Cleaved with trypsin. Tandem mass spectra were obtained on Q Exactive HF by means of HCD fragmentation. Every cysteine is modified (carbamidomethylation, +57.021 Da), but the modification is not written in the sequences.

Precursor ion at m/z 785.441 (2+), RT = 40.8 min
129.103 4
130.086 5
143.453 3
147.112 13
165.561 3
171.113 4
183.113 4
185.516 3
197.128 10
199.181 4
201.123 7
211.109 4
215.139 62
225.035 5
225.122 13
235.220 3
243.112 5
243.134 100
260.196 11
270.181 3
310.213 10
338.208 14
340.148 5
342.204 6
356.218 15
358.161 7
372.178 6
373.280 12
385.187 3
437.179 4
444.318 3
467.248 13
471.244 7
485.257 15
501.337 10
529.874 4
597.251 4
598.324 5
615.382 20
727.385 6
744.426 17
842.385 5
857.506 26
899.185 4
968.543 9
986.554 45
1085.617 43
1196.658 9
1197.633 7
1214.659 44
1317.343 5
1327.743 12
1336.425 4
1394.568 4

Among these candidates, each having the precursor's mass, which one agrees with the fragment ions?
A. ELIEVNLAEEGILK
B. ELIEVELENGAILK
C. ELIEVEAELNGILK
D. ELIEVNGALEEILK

B; ELIEVELENGAILK.

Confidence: 99%
Assigned peaks: 129.103 (y1-H2O), 130.086 (y1-NH3), 147.112 (y1), 215.139 (a2), 225.122 (b2-H2O), 243.134 (b2), 260.196 (y2), 338.208 (b3-H2O), 340.148 (EVE-H2O internal), 342.204 (IEV internal), 356.218 (b3), 358.161 (EVE internal), 372.178 (ELE internal), 373.280 (y3), 444.318 (y4), 467.248 (b4-H2O), 471.244 (IEVE internal), 485.257 (b4), 501.337 (y5), 615.382 (y6), 744.426 (y7), 857.506 (y8), 968.543 (y9-H2O), 986.554 (y9), 1085.617 (y10), 1196.658 (y11-H2O), 1197.633 (y11-NH3), 1214.659 (y11), 1327.743 (y12)